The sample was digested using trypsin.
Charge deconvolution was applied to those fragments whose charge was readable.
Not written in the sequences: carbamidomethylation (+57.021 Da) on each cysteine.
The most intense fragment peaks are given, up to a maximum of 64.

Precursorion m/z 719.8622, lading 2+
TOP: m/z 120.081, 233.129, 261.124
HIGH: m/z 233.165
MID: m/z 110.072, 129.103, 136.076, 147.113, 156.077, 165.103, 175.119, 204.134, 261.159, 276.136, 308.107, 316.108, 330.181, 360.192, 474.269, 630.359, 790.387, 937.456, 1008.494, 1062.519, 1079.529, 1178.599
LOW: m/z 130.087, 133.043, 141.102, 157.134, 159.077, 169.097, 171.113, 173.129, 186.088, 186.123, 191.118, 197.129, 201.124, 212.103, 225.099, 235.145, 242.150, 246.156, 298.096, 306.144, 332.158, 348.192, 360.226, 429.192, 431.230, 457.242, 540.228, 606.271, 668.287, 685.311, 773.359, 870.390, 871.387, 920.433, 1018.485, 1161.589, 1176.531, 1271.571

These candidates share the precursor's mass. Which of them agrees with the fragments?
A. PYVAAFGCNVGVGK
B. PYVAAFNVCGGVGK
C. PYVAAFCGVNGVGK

Option C: PYVAAFCGVNGVGK.

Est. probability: 99%
Ions assigned:
- immonium F, 120.081
- b2, 261.124
- a2, 233.129
- b3, 360.192
- immonium Y, 136.076
- y5, 474.269
- y1-18, 129.103
- y11, 1079.529
- y2, 204.134
- y1, 147.113
- y10, 1008.494
- y9, 937.456
- y8, 790.387
- FC internal, 308.107
- y7, 630.359
- y12, 1178.599
- b4, 431.230
- y4, 360.226
- y1-17, 130.087
- y9-17, 920.433
- VA internal, 171.113
- y2-18, 186.123
- y8-17, 773.359
- VAA internal, 242.150
- y5-17, 457.242
- immonium C(cam), 133.043